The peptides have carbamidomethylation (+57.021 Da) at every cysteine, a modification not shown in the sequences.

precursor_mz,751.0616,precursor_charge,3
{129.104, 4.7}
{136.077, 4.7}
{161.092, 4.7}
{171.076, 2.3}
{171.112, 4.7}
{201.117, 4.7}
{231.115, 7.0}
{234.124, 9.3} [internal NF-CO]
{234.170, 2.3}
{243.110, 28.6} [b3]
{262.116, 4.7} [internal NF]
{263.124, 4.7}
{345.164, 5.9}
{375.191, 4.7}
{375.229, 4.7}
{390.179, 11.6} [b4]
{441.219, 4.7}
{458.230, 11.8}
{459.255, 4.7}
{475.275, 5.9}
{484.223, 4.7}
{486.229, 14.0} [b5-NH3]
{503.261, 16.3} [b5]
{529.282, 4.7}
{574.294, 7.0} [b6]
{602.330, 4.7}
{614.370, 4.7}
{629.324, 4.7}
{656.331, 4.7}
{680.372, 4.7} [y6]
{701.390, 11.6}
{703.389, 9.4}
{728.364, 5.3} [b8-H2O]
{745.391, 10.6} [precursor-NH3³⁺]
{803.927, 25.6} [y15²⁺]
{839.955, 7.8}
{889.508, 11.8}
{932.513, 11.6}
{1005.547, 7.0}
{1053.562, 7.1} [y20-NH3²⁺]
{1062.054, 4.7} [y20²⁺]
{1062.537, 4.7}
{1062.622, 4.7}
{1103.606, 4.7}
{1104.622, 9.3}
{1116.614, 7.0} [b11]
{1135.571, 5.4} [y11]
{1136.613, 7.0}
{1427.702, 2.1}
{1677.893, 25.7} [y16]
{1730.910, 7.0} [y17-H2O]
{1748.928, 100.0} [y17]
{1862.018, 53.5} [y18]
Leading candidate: GANFLAATTLRPGVSDLTGSFR
Confidence: probable
Other possibilities: -
Chemical formula: C99H159N29O31
Calculated monoisotopic mass: 2250.1757 Da
Bond coverage: 8 of 21
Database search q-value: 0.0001
Observed mass: 2250.163 Da

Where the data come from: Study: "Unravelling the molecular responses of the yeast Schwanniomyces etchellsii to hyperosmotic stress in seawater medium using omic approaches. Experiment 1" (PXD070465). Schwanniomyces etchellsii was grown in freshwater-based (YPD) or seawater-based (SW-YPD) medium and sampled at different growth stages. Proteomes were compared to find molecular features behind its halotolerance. The sample: organism: Schwanniomyces etchellsii; strain: CECT 11406; material: yeast cells. Digestion: trypsin. Note that the instrument was TripleTOF 6600+.